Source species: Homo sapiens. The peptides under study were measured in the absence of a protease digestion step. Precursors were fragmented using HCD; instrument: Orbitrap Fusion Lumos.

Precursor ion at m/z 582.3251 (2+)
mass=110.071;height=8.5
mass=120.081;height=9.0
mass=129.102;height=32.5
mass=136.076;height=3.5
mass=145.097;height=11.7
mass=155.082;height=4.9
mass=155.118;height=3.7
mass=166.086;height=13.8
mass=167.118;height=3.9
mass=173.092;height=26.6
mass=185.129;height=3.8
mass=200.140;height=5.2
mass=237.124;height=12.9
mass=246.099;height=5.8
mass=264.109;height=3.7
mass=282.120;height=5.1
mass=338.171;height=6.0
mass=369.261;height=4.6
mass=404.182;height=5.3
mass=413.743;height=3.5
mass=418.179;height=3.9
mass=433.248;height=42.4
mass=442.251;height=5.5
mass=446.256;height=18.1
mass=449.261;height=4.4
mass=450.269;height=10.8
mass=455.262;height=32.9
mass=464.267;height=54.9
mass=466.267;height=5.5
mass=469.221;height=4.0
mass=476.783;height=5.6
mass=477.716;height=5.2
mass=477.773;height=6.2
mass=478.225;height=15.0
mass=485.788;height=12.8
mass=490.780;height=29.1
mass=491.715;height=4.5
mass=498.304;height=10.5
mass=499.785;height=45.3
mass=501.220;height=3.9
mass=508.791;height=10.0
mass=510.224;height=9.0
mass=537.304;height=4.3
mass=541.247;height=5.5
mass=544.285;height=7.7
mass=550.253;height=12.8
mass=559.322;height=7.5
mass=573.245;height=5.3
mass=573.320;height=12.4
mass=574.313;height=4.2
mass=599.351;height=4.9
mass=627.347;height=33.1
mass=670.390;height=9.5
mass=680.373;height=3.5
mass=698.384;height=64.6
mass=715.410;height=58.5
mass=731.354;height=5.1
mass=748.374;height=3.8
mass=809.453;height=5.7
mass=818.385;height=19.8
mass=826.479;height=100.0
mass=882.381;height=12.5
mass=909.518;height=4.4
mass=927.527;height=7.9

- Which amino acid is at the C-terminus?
  F (phenylalanine).

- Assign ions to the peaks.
  166.086,y1
237.124,y2
338.171,y3
466.267,y4
537.304,y5
369.261,b3
498.304,b4
627.347,b5
698.384,b6
826.479,b7
413.743,b7++
927.527,b8
464.267,b8++
499.785,b9++
680.373,b6-H2O
809.453,b7-NH3
909.518,b8-H2O
455.262,b8-H2O++
490.780,b9-H2O++
599.351,a5
670.390,a6
573.320,p-H2O++
145.097,internal TA-CO
155.082,internal TA-H2O
173.092,internal TA
200.140,internal AK
120.081,imm F

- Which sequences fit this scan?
  RVIEEAKTAF
Confidence: 99%

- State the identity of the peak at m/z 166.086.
  m/z 166.086 is y1: the last residue (F), charge 1+.

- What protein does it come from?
  Heme oxygenase 1 (HMOX1, P09601), residues 198 to 207.

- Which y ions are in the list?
  y1, y2, y3, y4 and y5.